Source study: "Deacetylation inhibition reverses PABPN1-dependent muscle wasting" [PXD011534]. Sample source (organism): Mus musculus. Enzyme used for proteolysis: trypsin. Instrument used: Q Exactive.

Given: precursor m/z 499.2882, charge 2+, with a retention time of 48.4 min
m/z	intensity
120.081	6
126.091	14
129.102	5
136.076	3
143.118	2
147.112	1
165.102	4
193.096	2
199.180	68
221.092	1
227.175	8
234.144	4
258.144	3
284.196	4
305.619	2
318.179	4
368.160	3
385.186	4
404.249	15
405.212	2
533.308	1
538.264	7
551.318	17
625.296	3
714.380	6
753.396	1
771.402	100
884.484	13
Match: LIGYFK[Acetyl]SK [almost certain]
Theoretical neutral mass: 996.5644 Da; Mass error: -2.6 ppm; Share of listed intensity explained: 96%; Cleavages seen: 7 of 7; Protein: Calsequestrin-1 (Casq1, O09165); Location: 182-189; Protein's organism: Mus musculus; Stretches of unproven order: none
Fragment matches: 120.081 [immonium F]; 126.091 [immonium K(ac)-NH3]; 129.102 [y(1)-H2O]; 136.076 [immonium Y]; 143.118 [immonium K(ac)]; 147.112 [y(1)]; 193.096 [internal-GY-CO]; 199.180 [a(2)]; 221.092 [internal-GY]; 227.175 [b(2)]; 234.144 [y(2)]; 258.144 [internal-K[Acetyl]S]; 284.196 [b(3)]; 318.179 [internal-FK[Acetyl]]; 368.160 [internal-GYF]; 404.249 [y(3)]; 405.212 [internal-FK[Acetyl]S]; 533.308 [y(4)-H2O]; 538.264 [internal-GYFK[Acetyl]]; 551.318 [y(4)]; 714.380 [y(5)]; 753.396 [y(6)-H2O]; 771.402 [y(6)]; 884.484 [y(7)]